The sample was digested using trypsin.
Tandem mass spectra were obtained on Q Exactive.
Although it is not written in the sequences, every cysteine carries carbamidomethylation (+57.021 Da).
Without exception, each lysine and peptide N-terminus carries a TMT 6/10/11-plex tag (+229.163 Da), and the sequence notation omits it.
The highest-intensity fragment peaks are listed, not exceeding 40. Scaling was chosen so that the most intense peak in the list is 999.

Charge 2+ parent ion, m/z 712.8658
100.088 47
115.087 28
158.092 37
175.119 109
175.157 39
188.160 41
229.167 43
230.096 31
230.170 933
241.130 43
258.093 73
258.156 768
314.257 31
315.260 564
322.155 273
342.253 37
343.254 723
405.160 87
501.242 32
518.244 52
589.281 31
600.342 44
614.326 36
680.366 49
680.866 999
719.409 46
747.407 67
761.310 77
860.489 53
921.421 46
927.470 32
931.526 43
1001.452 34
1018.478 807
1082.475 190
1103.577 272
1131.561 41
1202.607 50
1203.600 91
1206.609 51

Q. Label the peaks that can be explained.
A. y1-NH3 = 158.092, y1 = 175.119, whole tag = 230.170, y2-CH4SO = 258.156, a1 = 315.260, y2 = 322.155, b1 = 343.254, internal PCF = 405.160, y5-CH4SO = 501.242, internal PCFL = 518.244, internal PCFLA = 589.281, b3 = 600.342, y6-CH4SO = 614.326, precursor-CH4SO++ = 680.866, a4 = 719.409, b4 = 747.407, b5 = 860.489, y8-CH4SO = 921.421, b6 = 931.526, y9-CH4SO = 1018.478, y9 = 1082.475, b8 = 1103.577

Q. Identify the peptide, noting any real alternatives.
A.
- IPCFLAGDM(+15.99)R (secure, 99%)

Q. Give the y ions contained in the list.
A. y1, y2 and y9.

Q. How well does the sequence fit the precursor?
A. m/z (calc) = 712.8650; error = +1.1 ppm.